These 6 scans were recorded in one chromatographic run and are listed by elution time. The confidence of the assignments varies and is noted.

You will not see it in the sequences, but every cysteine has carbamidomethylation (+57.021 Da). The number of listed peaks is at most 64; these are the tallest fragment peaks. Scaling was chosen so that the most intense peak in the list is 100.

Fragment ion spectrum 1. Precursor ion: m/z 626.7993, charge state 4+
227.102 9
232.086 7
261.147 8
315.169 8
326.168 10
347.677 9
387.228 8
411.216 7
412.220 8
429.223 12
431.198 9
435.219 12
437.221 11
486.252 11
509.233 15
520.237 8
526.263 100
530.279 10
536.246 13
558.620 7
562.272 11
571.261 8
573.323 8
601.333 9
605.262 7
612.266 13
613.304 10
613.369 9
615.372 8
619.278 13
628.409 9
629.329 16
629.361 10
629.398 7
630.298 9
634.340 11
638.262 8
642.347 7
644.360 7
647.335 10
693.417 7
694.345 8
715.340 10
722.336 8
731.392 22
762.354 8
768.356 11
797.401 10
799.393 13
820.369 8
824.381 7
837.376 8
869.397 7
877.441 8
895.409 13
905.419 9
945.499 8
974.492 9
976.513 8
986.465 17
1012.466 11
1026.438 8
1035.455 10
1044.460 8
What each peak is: 315.169 [b3], 326.168 [PEV internal], 347.677 [b7²⁺], 412.220 [b4], 509.233 [b5-NH3], 520.237 [EDKF internal], 526.263 [b5], 573.323 [y5], 644.360 [y6], 694.345 [b7], 731.392 [y7], 905.419 [y16²⁺]
Proposed peptides:
1) KADPNPASDVEDKFEESAPEVTK as its M+1 isotope - good
Calculated mass: 2502.1762 Da | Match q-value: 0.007

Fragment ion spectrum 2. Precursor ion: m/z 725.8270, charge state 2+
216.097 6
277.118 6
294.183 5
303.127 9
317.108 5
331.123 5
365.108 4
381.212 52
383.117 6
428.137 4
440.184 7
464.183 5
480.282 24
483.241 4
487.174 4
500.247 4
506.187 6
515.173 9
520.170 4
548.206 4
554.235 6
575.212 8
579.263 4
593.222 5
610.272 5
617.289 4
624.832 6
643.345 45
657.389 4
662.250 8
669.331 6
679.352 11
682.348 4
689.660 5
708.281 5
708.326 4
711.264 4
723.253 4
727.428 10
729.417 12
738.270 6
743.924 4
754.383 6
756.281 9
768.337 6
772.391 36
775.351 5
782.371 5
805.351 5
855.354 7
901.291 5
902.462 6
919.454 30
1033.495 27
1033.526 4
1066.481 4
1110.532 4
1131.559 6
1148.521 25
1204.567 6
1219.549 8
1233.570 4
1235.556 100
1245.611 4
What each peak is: 216.097 [b2], 303.127 [b3], 317.108 [NSD internal], 1033.495 [y10], 1148.521 [y11], 1235.556 [y12]
Proposed peptides:
1) TNSDGTPCEIKGAT - speculative

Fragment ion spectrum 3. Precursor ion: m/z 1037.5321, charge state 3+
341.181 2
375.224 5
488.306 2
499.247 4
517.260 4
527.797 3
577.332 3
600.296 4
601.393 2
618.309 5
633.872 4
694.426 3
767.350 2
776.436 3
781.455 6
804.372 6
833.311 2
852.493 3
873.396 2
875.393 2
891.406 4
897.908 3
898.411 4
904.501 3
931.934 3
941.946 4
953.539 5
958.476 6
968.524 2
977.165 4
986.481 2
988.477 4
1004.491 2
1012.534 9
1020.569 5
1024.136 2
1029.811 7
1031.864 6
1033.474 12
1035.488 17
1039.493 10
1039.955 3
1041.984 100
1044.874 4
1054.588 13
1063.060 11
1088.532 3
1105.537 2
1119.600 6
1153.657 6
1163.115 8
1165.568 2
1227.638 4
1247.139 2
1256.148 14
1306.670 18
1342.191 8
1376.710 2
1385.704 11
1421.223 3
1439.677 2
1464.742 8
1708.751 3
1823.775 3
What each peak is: 341.181 [b4-H2O], 499.247 [b6-H2O], 517.260 [b6], 527.797 [y10²⁺], 577.332 [y11²⁺], 600.296 [b7-H2O], 618.309 [b7], 633.872 [y12²⁺], 694.426 [y6], 781.455 [y7], 804.372 [b9], 852.493 [y8], 873.396 [b10-H2O], 891.406 [b10], 953.539 [y9], 986.481 [b11-H2O], 1004.491 [b11], 1031.864 [precursor-NH3³⁺], 1054.588 [y10], 1105.537 [b12], 1153.657 [y11], 1247.139 [y24²⁺], 1376.710 [y27²⁺]
Proposed peptides:
1) VTSASATGESLTSEQQN(-nh3)GLLVTTASPHSLLK - speculative
2) VTSASATGESLTSEQ(-nh3)QNGLLVTTASPHSLLK - speculative
3) VTSASATGESLTSEQQ(-nh3)NGLLVTTASPHSLLK - speculative
Positional isomers that this scan does not fully resolve.

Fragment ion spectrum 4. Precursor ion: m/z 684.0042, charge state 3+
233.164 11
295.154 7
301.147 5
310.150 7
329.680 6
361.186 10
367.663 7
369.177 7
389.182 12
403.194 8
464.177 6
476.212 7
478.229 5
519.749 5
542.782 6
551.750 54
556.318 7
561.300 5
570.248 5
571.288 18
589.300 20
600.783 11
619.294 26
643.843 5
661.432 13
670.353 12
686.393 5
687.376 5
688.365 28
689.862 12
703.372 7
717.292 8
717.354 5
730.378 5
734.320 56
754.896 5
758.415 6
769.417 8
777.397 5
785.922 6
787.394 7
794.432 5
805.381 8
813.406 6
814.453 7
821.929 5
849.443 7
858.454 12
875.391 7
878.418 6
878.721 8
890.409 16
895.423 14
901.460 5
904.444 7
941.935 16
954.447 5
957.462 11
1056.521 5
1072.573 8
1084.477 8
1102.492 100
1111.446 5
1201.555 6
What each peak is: 233.164 [a2], 295.154 [y2-NH3], 301.147 [y5-H2O²⁺], 310.150 [y5²⁺], 367.663 [y6²⁺], 369.177 [VPDG internal], 389.182 [PSGF internal], 476.212 [PSGFS internal], 551.750 [y10²⁺], 589.300 [PSGFSI internal], 619.294 [y5], 717.292 [y6-NH3], 734.320 [y6], 849.443 [b8], 890.409 [y8], 895.423 [y17²⁺], 1084.477 [y10-H2O], 1102.492 [y10], 1201.555 [y11]
Proposed peptides:
1) FLPSGFSIVPDGVN(deam)GSYHR - good
Calculated mass: 2048.9956 Da

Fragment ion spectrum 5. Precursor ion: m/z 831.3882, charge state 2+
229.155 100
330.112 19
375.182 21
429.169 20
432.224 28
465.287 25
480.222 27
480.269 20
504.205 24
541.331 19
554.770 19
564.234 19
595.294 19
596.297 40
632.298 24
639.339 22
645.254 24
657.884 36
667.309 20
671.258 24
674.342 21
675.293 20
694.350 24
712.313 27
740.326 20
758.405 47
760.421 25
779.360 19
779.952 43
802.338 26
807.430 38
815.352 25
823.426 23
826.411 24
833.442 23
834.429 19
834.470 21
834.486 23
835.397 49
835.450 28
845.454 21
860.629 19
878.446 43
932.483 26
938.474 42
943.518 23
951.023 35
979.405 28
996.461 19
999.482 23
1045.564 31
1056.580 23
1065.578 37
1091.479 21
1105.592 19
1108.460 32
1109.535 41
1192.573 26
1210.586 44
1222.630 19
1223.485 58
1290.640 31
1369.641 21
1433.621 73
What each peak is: 229.155 [y2], 432.224 [b5], 632.298 [b7], 979.405 [b10], 1108.460 [b11], 1223.485 [b12], 1433.621 [b14]
Proposed peptides:
1) VGGFAAEEAM(ox)EDPIPI - good
Calculated mass: 1660.7654 Da | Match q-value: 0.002

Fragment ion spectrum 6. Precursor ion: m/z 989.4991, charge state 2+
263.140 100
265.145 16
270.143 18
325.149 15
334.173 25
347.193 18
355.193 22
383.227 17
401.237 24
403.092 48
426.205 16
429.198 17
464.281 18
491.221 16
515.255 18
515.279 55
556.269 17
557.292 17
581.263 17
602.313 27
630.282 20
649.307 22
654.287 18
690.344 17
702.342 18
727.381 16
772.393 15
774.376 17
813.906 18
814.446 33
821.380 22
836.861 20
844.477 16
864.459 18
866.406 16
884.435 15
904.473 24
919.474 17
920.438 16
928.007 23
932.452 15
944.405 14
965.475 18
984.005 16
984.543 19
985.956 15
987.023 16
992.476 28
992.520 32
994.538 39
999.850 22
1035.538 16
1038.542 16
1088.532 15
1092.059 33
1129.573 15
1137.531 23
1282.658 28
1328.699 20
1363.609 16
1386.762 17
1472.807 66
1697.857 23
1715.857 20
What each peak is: 263.140 [y2], 334.173 [y3], 814.446 [b7], 1328.699 [b12], 1697.857 [b17-H2O], 1715.857 [b17]
Proposed peptides:
1) VTVSLWQGETQVASGTAPF - tentative

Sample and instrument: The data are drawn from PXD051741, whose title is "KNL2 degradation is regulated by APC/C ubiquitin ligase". Species of origin: Arabidopsis thaliana. Sample details: extract: IgG bead affinity purification, in-gel tryptic digest. Proteins were cut into peptides with trypsin. MS/MS acquired on maXis.